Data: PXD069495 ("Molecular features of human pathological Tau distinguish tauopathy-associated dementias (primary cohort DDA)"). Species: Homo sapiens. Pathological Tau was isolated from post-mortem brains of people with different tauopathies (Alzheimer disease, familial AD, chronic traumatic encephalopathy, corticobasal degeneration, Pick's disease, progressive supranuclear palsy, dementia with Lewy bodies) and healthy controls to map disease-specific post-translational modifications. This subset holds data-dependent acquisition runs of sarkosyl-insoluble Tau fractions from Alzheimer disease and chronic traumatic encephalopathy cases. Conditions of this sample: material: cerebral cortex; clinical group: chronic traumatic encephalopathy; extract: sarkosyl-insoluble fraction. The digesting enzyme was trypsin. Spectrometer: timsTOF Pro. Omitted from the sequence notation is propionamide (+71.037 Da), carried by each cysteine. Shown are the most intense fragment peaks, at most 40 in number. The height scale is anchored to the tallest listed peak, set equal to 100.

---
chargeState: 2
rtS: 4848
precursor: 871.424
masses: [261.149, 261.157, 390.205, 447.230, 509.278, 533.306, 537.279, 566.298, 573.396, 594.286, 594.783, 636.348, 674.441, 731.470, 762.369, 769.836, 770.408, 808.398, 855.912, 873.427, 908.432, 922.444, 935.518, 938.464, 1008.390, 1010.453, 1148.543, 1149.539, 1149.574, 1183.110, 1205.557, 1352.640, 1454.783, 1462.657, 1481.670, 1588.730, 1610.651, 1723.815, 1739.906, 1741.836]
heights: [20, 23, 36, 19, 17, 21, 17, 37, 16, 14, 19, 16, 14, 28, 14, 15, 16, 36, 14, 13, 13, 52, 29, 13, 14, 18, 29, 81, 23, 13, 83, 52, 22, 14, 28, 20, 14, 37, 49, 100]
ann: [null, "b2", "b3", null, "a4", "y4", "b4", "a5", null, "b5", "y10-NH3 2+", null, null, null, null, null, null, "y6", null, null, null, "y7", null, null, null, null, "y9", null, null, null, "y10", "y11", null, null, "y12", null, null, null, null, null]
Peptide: FLEFGPENCTSWIK
Estimated probability: 0.99
Could also be: none found
Backbone bonds with an ion: 7 of 13; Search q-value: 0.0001; From protein: Crooked neck-like protein 1 (CRNKL1, Q9BZJ0); Precursor neutral mass: 1740.833 Da; Order not shown by the fragments: F1-L2, P6-E7, C9-T10, S11-K14